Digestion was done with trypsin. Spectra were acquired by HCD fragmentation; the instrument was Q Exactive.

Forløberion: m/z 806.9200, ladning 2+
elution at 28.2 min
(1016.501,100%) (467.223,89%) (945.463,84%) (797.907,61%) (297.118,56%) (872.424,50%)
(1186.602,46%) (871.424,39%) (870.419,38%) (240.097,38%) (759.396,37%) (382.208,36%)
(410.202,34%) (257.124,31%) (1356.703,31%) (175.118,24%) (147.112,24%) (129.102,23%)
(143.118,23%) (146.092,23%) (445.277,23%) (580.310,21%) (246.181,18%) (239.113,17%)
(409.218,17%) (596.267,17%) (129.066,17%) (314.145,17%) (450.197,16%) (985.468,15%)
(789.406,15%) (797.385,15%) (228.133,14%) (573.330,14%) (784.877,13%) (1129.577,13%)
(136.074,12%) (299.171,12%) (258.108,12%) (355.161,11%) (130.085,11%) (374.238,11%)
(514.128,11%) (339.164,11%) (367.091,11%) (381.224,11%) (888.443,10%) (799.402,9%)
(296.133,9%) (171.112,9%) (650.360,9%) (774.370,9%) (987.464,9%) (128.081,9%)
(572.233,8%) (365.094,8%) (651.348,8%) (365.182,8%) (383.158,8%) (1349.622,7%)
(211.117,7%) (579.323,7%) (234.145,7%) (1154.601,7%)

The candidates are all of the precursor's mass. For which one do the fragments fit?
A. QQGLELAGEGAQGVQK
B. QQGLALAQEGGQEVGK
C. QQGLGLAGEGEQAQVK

QQGLGLAGEGEQAQVK, listed as C. Matched b and y ions by option: 7 for A, 6 for B and 14 for C.

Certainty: 0.99
What each peak is: {"y10": 1016.501, "b5-NH3": 467.223, "y9": 945.463, "precursor-H2O++": 797.907, "b3-NH3": 297.118, "y12": 1186.602, "y8-NH3": 871.424, "y8-H2O": 870.419, "b2-NH3": 240.097, "y7": 759.396, "b4-NH3": 410.202, "b2": 257.124, "y14": 1356.703, "y1": 147.112, "y1-H2O": 129.102, "GL-CO internal": 143.118, "y4": 445.277, "b6-NH3": 580.310, "y2": 246.181, "b2-H2O": 239.113, "b4-H2O": 409.218, "AG internal": 129.066, "b3": 314.145, "QV internal": 228.133, "y5": 573.330, "y11": 1129.577, "QGL internal": 299.171, "EQ internal": 258.108, "y1-NH3": 130.085, "y3": 374.238, "y8": 888.443, "b3-H2O": 296.133, "GL internal": 171.112, "b7-NH3": 651.348, "b14-H2O": 1349.622, "b6-H2O": 579.323}